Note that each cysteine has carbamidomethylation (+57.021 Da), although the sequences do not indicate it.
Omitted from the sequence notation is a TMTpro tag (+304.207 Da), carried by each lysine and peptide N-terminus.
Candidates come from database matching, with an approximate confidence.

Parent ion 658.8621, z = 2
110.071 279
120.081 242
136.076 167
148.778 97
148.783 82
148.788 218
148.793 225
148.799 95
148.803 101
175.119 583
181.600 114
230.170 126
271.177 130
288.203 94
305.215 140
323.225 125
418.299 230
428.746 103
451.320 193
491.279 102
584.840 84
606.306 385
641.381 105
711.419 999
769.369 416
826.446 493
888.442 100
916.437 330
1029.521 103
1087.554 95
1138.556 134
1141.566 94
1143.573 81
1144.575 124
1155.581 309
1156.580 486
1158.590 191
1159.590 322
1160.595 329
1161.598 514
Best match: ADDYFLLR
Certainty: firm, 99%
Close rivals: none found
Calculated mass: 1315.7097 Da
Precursor error: -0.0 ppm
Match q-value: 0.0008
Taxon: Mus musculus
Precursor neutral mass: 1315.710 Da
Fragment assignments: 175.119 is y1, 288.203 is y2, 711.419 is y5, 826.446 is y6, 491.279 is b2, 606.306 is b3, 769.369 is b4, 916.437 is b5, 1029.521 is b6, 271.177 is y2-NH3, 888.442 is a5, 120.081 is F immonium, 136.076 is Y immonium, 305.215 is tag ion

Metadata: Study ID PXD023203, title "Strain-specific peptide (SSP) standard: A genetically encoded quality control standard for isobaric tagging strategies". The biological source of the sample is Mus musculus. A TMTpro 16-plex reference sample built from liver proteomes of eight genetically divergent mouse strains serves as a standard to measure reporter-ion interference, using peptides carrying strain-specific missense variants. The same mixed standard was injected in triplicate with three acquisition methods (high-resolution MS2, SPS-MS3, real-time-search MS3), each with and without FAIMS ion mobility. Sample details: material: liver; mixed channels: liver from 8 mouse strains (129S1/SvImJ, A/J, C57BL/6J, CAST/EiJ, NOD/ShiLtJ, NZO/HlLtJ, PWK/PhJ, WSB/EiJ). Enzyme: trypsin. Fragmentation was carried out by HCD, with Orbitrap Eclipse as the instrument.